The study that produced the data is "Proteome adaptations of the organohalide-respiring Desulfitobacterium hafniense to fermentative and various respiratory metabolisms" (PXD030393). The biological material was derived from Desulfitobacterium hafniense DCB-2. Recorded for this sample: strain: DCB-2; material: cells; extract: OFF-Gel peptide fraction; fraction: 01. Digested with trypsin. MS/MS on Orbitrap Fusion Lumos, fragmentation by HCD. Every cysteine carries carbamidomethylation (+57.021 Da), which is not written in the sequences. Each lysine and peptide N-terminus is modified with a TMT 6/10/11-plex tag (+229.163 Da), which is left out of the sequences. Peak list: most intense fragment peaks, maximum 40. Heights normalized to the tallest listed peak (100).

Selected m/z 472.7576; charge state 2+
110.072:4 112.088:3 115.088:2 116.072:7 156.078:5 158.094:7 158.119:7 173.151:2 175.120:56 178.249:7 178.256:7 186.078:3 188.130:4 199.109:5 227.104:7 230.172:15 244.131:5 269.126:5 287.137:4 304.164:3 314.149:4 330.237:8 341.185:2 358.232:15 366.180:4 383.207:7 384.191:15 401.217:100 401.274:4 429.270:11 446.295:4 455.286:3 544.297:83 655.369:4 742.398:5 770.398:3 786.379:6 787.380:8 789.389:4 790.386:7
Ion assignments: [(112.09, "immonium R-NH3"), (158.09, "y1-NH3"), (175.12, "y1"), (199.11, "int(PE-CO)"), (227.10, "int(PE)"), (230.17, "tag ion"), (287.14, "y5 2+"), (304.16, "y2"), (383.21, "y3-H2O"), (384.19, "y3-NH3"), (401.22, "y3"), (401.27, "a3"), (429.27, "b3"), (544.30, "b4"), (742.40, "a6"), (770.40, "b6")]
Suggested sequence: AAGDPER (95%)
Formula: C36[13C]4H66N11[15N]O14
Theoretical neutral mass: 943.4926 Da
Mass error: +8.5 ppm
Explained intensity: 72%
Backbone bonds with an ion: 5 of 6
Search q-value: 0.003
Neutral mass: 943.501 Da
Specificity: one end was not made by the enzyme